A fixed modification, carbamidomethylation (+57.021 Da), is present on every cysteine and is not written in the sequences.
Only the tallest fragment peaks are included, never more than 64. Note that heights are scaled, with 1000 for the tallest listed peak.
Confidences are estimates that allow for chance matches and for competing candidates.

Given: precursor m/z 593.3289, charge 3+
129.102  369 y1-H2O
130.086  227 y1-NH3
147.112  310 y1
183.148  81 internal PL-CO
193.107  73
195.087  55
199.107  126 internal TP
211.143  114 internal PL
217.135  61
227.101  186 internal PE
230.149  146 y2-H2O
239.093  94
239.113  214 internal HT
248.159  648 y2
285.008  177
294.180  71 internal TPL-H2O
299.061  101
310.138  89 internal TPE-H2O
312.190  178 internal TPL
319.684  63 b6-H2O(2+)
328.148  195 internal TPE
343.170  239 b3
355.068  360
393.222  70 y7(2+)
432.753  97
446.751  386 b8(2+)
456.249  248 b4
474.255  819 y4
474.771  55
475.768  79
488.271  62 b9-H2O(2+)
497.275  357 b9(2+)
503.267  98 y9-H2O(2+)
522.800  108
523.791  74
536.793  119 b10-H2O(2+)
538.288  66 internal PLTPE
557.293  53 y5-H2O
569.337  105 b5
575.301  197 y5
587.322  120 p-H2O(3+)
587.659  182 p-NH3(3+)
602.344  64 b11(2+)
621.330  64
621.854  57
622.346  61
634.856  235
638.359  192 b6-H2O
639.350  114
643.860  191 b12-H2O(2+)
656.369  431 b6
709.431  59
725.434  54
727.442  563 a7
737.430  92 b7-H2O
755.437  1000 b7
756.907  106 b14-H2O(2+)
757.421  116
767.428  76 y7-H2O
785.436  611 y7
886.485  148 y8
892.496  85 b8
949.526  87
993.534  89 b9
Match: RADIISVHTPLTPETK (prob. 99%)
Mods: none
Elemental formula: C78H132N22O25
Theoretical neutral mass: 1776.9734 Da
Mass error: -4.8 ppm
Share of listed intensity explained: 82%
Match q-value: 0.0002
Precursor neutral mass: 1776.965 Da
Residues whose order the peaks leave open: R1-D3, P10-L11, P13-E14

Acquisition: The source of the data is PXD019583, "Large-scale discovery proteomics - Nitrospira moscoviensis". The sample derives from Nitrospira moscoviensis. Recorded for this sample: run type: fraction series; strain: M-1; genome: NZ_CP011801.1; material: cells; medium: NOB mineral salts medium with nitrite; setting: membrane bioreactor, steady state; extract: soluble protein fraction, high pH reversed-phase fractionated; fraction: high pH fraction 5. enzyme=trypsin. Instrument: Q Exactive.